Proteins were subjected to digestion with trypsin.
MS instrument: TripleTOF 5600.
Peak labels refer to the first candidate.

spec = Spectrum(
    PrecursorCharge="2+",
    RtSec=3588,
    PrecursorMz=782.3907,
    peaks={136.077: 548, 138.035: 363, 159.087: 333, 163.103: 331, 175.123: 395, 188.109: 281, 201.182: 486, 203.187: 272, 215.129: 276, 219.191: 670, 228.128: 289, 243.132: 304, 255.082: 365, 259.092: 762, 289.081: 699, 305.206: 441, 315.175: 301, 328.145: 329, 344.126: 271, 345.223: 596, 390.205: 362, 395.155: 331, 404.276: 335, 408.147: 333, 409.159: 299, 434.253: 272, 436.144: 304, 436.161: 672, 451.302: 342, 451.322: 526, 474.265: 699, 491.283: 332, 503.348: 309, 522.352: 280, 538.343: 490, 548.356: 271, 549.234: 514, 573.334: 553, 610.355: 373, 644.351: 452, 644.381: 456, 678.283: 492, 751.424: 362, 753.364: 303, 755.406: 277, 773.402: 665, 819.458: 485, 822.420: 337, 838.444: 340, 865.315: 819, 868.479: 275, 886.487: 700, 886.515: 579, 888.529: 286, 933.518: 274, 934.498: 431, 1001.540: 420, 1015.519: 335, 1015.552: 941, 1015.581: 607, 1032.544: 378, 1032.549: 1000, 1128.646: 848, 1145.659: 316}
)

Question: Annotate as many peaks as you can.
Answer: 345.223 y3 +GLR; 474.265 y4 +E; 573.334 y5 +V; 644.381 y6 +A; 773.402 y7 +E; 886.487 y8 +L; 1015.552 y9 +E; 1128.646 y10 +L; 289.081 b2 +(ac)-MD; 436.161 b3 +F; 549.234 b4 +L; 678.283 b5 +E; 755.406 y7-H2O; 868.479 y8-H2O

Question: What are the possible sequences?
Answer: (ac)-MDFLELEAVEGLR - 99%